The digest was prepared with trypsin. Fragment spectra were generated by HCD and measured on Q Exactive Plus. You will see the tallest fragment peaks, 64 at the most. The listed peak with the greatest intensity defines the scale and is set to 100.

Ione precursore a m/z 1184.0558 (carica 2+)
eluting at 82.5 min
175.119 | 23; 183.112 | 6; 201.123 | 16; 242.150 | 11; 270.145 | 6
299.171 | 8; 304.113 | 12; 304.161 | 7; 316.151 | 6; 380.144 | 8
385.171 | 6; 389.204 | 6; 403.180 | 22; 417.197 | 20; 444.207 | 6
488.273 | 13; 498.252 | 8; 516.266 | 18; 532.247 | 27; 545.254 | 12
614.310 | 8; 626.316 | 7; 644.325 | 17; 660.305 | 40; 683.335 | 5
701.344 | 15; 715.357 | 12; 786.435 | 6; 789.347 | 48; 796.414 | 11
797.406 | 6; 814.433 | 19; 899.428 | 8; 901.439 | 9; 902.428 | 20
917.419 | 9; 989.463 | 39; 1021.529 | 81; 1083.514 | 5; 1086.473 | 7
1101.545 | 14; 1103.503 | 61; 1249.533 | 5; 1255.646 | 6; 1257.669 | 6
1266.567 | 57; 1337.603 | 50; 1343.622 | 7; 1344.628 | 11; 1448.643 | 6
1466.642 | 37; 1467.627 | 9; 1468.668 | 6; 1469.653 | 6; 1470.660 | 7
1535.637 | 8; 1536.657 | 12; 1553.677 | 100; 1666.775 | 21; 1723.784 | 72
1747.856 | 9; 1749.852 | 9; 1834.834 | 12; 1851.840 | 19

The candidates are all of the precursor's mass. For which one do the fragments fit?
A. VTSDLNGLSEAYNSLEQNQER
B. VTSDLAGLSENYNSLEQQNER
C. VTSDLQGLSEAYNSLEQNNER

Result: C, VTSDLQGLSEAYNSLEQNNER. b and y ions matched to peaks: 6 for A, 8 for B and 22 for C.

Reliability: secure, 99%
Assigned peaks: 1553.68 [y13], 1723.78 [y15], 1103.50 [y9], 1266.57 [y10], 1337.60 [y11], 789.35 [y6], 660.31 [y5], 989.46 [y8], 1466.64 [y12], 532.25 [y4], 175.12 [y1], 403.18 [b4], 1666.78 [y14], 417.20 [int. TSDL], 902.43 [y7], 814.43 [b8], 1851.84 [y16], 516.27 [b5], 644.33 [b6], 201.12 [b2], 701.34 [b7], 1101.55 [b11], 488.27 [a5], 1536.66 [y13-NH3], 304.11 [int. TSD], 1834.83 [y16-NH3], 796.41 [b8-H2O], 242.15 [int. LQ], 917.42 [y16-H2O++], 498.25 [b5-H2O], 299.17 [int. LQG], 304.16 [y2], 1086.47 [y9-NH3], 626.32 [b6-H2O], 270.15 [b3-H2O], 316.15 [int. SDL], 444.21 [int. SDLQ], 797.41 [b8-NH3], 1448.64 [b14-NH3], 183.11 [b2-H2O], 786.44 [a8], 385.17 [b4-H2O], 1249.53 [y10-NH3], 683.34 [b7-H2O]